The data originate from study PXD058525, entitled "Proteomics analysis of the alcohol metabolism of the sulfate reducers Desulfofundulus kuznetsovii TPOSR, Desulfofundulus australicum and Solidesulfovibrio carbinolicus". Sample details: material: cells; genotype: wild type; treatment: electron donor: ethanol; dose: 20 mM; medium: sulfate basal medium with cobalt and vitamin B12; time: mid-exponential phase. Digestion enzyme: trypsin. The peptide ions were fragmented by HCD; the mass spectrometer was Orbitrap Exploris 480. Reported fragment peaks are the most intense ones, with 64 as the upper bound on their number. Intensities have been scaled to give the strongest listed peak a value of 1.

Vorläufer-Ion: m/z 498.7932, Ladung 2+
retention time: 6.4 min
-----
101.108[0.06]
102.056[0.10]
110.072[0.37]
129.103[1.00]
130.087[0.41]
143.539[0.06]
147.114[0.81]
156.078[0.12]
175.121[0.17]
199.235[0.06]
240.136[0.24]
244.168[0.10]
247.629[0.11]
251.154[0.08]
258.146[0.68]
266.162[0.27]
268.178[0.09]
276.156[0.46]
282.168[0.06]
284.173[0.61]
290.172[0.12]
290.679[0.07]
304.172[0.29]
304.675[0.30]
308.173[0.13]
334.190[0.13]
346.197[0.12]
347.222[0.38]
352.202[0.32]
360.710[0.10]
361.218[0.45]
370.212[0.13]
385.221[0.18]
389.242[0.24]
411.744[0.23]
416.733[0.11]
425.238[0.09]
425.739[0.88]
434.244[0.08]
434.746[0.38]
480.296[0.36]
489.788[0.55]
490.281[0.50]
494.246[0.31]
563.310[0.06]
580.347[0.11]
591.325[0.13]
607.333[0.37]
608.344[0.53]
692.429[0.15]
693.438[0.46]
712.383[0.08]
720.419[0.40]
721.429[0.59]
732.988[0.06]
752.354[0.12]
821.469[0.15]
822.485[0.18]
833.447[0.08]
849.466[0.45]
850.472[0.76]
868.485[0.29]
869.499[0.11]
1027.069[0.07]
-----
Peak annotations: 101.108 a1; 102.056 imm. E; 110.072 imm. H; 129.103 y1-H2O; 130.087 y1-NH3; 147.114 y1; 251.154 internal HL; 258.146 y2-H2O; 268.178 b2-NH3; 276.156 y2; 304.675 b4^2; 361.218 b5^2; 389.242 y3; 416.733 b6-H2O^2; 425.739 b6^2; 434.746 y6^2; 489.788 precursor-H2O^2; 490.281 precursor-NH3^2; 580.347 a4; 608.344 b4; 693.438 a5; 712.383 y5; 721.429 b5; 833.447 b6-NH3; 850.472 b6; 868.485 y6
Sequences that fit:
- KRWHLEK	95%
PTMs: none
Formula: C46H73N15O10
Mass error: +5.4 ppm
Intensity explained: 60%
Bond coverage: 5 of 6
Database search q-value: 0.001
Protein match: Small ribosomal subunit protein uS17 (rpsQ, A0A4P6HP26)
Protein positions: 74-80